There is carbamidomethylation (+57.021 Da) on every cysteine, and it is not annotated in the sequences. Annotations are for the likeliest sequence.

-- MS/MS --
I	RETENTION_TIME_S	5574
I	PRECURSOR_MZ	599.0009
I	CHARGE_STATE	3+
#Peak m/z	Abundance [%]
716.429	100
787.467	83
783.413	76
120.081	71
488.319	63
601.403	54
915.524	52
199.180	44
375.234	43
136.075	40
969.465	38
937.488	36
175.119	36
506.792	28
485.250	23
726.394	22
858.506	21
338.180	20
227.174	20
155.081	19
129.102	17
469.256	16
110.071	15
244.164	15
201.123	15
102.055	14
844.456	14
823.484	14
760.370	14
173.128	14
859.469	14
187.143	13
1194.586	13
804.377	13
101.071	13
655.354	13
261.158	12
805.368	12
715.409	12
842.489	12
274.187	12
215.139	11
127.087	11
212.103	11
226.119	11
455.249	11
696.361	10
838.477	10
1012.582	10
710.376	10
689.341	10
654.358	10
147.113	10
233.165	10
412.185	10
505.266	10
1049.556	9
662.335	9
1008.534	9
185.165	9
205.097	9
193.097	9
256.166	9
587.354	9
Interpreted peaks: 175.119 y1; 274.187 y2; 375.234 y3; 488.319 y4; 601.403 y5; 716.429 y6; 787.467 y7; 858.506 y8; 915.524 y9; 1012.582 y10; 506.792 y10++; 201.123 b2; 338.180 b3; 485.250 b4; 655.354 b6; 726.394 b7; 783.413 b8; 937.488 b10; 1008.534 b11; 1194.586 b13; 173.128 a2; 127.087 internal GP-CO; 155.081 internal GP; 187.143 internal IT-CO; 199.180 internal LI-CO; 212.103 internal GPG; 215.139 internal IT; 226.119 internal AGP; 227.174 internal LI; 233.165 internal FI-CO; 261.158 internal FI; 412.185 internal PGAAD; 110.071 immonium H; 120.081 immonium F
Call: TVHFIGAGPGAADLITVR, 0.99
Modifications: none; Molecular formula: C81H131N23O23; Monoisotopic mass: 1793.9788 Da; Mass error: +1.1 ppm; Share of listed intensity explained: 71%; Cleavages seen: 15 of 17; Observed mass: 1793.981 Da; Order not shown by the fragments: T1-V2, I5-G6

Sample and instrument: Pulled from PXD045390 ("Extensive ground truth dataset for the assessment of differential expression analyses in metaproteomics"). enzyme=trypsin. Spectra were recorded on Orbitrap Exploris 480 using HCD fragmentation.